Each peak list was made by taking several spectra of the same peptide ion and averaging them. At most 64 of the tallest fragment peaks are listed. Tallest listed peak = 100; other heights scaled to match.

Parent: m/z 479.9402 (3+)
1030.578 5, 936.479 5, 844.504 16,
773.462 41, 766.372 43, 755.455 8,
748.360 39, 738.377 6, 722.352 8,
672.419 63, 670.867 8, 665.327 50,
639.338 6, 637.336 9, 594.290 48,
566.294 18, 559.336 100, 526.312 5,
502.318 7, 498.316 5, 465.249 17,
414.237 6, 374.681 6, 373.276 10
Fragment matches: 559.336 is y5; 672.419 is y6; 665.327 is b7; 594.290 is b6; 766.372 is b8; 773.462 is y7; 748.360 is b8-H2O; 566.294 is a6; 465.249 is b5; 844.504 is y8; 373.276 is y3; 637.336 is b13-H2O^2; 670.867 is y13^2; 755.455 is y7-H2O; 502.318 is y4; 374.681 is b8-H2O^2; 738.377 is a8; 414.237 is y8-NH3^2; 936.479 is b10; 1030.578 is y10
Possible peptides:
1. PRPGGEATLGELLK 0.99
Calculated mass: 1436.7987 Da; Share of listed intensity explained: 95%; Backbone bonds with an ion: 9 of 13; Stretches of unproven order: R2-G4, L12-K14

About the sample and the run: The biological source of the sample is Zea mays. Spectra were acquired by CID fragmentation.